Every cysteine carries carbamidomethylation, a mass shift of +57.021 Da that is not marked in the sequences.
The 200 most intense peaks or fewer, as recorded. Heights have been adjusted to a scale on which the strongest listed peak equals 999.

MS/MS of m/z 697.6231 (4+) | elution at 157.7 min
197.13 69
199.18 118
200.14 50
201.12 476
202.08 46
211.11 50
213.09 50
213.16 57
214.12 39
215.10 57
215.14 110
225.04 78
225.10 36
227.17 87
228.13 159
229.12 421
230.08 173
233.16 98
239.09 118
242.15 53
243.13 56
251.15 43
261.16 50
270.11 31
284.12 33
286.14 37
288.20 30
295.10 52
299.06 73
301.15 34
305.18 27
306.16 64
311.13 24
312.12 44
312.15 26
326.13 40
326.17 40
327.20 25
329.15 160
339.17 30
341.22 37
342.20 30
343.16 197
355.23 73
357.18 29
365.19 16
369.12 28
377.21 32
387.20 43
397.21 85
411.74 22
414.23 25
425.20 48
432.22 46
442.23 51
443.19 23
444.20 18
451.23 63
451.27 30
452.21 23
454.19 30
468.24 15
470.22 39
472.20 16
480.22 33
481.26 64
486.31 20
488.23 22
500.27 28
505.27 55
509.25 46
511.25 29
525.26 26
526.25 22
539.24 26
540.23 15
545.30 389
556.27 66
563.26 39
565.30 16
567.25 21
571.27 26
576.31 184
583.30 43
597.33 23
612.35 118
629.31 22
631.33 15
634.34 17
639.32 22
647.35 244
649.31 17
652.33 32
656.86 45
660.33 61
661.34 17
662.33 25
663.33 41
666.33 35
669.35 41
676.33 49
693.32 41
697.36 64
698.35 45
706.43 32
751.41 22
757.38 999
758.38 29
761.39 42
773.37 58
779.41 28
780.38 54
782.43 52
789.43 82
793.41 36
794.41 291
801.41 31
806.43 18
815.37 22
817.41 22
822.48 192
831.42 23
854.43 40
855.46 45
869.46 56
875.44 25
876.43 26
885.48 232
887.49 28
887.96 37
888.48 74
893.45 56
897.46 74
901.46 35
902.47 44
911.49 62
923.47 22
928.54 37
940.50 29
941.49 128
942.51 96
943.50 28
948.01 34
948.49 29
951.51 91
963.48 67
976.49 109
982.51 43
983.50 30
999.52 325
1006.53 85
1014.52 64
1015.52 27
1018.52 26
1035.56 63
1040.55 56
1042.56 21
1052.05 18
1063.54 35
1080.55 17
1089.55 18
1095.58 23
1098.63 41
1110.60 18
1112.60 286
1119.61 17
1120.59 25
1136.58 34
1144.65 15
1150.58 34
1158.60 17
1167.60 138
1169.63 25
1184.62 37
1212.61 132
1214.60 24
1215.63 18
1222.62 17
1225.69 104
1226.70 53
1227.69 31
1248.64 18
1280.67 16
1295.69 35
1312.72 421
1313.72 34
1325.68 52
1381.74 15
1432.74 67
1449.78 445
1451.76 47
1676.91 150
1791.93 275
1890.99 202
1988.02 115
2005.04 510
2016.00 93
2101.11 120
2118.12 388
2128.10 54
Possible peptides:
1. VELNDVLNVDNLHSLLNKPDIQER, probability 98%
Modified residues: none | Formula: C120H199N35O41 | Calculated monoisotopic mass: 2786.4563 Da | Matched intensity: 56% | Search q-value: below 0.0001 | Protein match: RPN13_C domain-containing protein (A0A5K4FC42) | Residues whose order the peaks leave open: V1-E2, N4-D5, N11-L12, Q22-R24
Fragment matches: 199.18: int LL-CO; 200.14: int LN-CO; 201.12: a2; 202.08: int ND-CO; 211.11: b2-H2O; 213.09: int PD; 213.16: int VL; 214.12: int NV; 215.10: int DV; 215.14: int EL-CO; 225.10: int HS; 227.17: int LL; 228.13: int LN; 229.12: b2; 230.08: int ND; 242.15: int IQ; 243.13: int EL; 251.15: int LH; 326.17: int PDI; 327.20: int VLN; 329.15: int NDV; 339.17: int ELN-H2O; 341.22: int LLN; 342.20: b3; 343.16: int LND; 357.18: int ELN; 432.22: y3; 442.23: int LNDV; 443.19: int NVDN; 451.27: int LHSL; 472.20: int ELND; 480.22: int DNLH; 500.27: y8++; 545.30: y4; 571.27: b5; 652.33: b6-H2O; 656.86: y11++; 660.33: y5; 757.38: y6; 758.38: y6 iso1; 885.48: y7; 887.96: y15-NH3++; 897.46: b8; 999.52: y8; 1095.58: y9-NH3; 1112.60: y9; 1169.63: b21-H2O++; 1225.69: y10; 1295.69: y11-NH3; 1312.72: y11; 1313.72: y11 iso1; 1432.74: y12-NH3; 1449.78: y12; 1676.91: y14; 1791.93: y15; 1890.99: y16; 1988.02: y17-NH3; 2005.04: y17; 2101.11: y18-NH3; 2118.12: y18

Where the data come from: Material from Schistosoma mansoni was analysed. Sample details: material: male head; time: adult, 45 days after mouse infection; sex: male. The protein sample was treated with trypsin for digestion.